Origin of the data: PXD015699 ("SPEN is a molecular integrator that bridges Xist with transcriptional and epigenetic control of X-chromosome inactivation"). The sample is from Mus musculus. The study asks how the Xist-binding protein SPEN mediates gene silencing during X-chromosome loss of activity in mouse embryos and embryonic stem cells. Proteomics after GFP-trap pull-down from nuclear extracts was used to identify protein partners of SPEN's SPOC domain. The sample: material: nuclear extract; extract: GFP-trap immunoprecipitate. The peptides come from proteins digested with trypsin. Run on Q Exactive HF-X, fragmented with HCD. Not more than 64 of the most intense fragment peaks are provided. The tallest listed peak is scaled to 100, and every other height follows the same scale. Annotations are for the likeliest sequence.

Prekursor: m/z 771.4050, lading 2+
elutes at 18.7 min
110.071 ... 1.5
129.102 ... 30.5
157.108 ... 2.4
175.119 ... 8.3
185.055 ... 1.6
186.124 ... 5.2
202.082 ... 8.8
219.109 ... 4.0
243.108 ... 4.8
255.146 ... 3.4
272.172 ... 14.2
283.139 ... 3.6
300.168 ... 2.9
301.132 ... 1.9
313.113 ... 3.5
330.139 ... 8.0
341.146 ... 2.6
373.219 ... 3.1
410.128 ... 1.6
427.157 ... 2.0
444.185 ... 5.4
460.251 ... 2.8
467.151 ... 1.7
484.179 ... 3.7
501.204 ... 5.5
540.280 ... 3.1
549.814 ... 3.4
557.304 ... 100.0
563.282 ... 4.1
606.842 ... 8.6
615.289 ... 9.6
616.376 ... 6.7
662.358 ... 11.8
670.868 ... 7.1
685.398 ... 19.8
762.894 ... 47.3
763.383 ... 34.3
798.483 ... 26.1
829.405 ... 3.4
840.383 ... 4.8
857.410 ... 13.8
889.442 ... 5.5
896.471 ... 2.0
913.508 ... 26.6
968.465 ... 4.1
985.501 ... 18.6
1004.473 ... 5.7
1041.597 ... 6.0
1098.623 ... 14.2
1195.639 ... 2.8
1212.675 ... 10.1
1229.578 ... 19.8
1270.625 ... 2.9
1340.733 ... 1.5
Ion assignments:
557.304  y5
762.894  precursor-NH3(2+)
913.508  y8
798.483  y7
685.398  y6
985.501  b9
272.172  y2
1098.623  y10
857.410  b8
662.358  y12-NH3(2+)
1212.675  y11
202.082  b2
606.842  y11(2+)
175.119  y1
330.139  b3
670.868  y12(2+)
1041.597  y9
501.204  b5
444.185  b4
186.124  internal GK
840.383  b8-NH3
243.108  internal NQ
484.179  b5-NH3
313.113  b3-NH3
549.814  y10(2+)
255.146  y2-NH3
540.280  y5-NH3
373.219  y3
300.168  internal NGK
1270.625  b12
1195.639  y11-NH3
460.251  y4
157.108  y1-H2O
427.157  b4-NH3
185.055  b2-NH3
1340.733  y12
Best hit: SNQNGKDLKPSTPR
P(correct): 99%
PTMs: none; Calculated mass: 1540.7958 Da; Mass error: -0.2 ppm; Bonds covered: 12 of 13; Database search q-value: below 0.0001; Taxon: Mus musculus; Order not shown by the fragments: S1-N2